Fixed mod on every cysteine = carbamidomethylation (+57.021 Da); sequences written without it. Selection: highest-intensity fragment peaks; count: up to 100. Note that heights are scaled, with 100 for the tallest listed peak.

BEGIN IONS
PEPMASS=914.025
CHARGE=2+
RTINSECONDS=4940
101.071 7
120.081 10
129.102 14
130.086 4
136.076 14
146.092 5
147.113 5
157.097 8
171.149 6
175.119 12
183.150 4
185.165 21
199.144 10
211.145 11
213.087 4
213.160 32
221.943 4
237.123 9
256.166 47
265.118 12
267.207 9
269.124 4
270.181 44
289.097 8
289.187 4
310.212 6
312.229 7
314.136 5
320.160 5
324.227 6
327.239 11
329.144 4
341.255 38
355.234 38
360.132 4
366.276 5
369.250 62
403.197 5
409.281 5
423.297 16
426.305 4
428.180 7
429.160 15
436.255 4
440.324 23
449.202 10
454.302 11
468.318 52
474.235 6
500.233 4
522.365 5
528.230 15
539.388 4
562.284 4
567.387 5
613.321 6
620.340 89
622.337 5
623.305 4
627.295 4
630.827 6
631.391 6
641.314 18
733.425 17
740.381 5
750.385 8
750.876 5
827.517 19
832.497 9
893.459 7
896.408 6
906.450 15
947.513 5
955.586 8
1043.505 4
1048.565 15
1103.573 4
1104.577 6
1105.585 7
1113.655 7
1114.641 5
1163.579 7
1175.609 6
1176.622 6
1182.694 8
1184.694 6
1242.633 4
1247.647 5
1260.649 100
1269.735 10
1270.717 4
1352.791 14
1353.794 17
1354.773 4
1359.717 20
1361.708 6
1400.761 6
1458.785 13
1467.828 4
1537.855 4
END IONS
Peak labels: F immonium = 120.081; y1-18 = 129.102; y1-17 = 130.086; y1 = 147.113; int. VG = 157.097; int. VV-28 = 171.149; int. LP-28 = 183.150; a2 = 185.165; int. VV = 199.144; int. LP = 211.145; int. PD = 213.087; b2 = 213.160; int. VGV = 256.166; b3 = 270.181; y3 = 289.187; int. VLP = 310.212; int. PDT = 314.136; a4 = 341.255; int. VGVV = 355.234; b4 = 369.250; int. PSFA = 403.197; int. PDTD = 429.160; y4 = 436.255; a5 = 440.324; b5 = 468.318; int. PSFAA = 474.235; int. PDTDV = 528.230; a6 = 539.388; b6 = 567.387; y6 = 620.340; y12^2 = 630.827; int. PDTDVL = 641.314; y7 = 733.425; y8 = 832.497; y9 = 947.513; y10 = 1048.565; y12-18 = 1242.633; y12 = 1260.649; y13 = 1359.717; y14 = 1458.785
Top hit: LVGVVVPDTDVLPSFAAK, probability 90%
Backbone bonds with an ion: 13 of 17 | Protein: Long-chain-fatty-acid--CoA ligase 5 (ACSL5, Q9ULC5) | Location: 582-599 | Species: Homo sapiens

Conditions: The sample was taken from Homo sapiens. Experimental condition: material: liver tissue; method: LC-MS/MS, Q Exactive HF. Fragmentation mode: HCD.